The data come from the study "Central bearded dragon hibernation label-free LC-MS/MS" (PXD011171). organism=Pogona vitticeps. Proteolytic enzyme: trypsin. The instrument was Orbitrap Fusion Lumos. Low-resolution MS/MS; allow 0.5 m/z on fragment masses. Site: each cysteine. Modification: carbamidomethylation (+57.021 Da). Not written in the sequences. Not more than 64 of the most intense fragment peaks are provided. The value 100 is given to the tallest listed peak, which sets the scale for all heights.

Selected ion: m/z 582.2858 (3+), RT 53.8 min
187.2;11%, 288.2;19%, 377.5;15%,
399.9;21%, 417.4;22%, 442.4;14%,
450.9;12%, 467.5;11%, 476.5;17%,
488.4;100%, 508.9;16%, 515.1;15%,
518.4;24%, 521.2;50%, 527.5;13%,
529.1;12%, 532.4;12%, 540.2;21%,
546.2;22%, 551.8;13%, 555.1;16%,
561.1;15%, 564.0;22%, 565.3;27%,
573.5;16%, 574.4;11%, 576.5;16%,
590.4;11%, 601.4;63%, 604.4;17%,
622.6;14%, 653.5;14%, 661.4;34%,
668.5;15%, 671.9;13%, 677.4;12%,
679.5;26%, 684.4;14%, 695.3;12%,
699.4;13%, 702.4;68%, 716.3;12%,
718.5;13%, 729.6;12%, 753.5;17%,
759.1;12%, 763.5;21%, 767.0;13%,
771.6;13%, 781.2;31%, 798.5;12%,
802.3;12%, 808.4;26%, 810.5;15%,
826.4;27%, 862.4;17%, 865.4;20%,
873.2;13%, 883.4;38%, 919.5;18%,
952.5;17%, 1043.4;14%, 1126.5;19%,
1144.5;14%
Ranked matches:
1. ELNHAGGFGCTLAELR (99%)
Monoisotopic mass: 1743.8363 Da; Precursor mass error: -0.4 ppm; Cleavages seen: 9 of 15; Source protein: Calcium-transporting ATPase (ATP2B3, A0ABM5FQ45); Protein positions: 19-34; Species: Pogona vitticeps; Neutral mass: 1743.836 Da; Order taken from the database: E1-A5, L15-R16
Ions assigned: 288.2 y(2) | 417.4 y(3) | 488.4 y(4) | 601.4 y(5) | 702.4 y(6) | 862.4 y(7) | 919.5 y(8) | 565.3 b(5) | 679.5 b(7) | 826.4 b(8) | 883.4 b(9) | 442.4 b(9)++ | 1043.4 b(10) | 1144.5 b(11) | 729.6 b(14)++ | 684.4 y(6)-H2O | 661.4 b(7)-H2O | 865.4 b(9)-H2O | 1126.5 b(11)-H2O | 808.4 y(15)++ or b(8)-H2O | 576.5 parent-H2O+++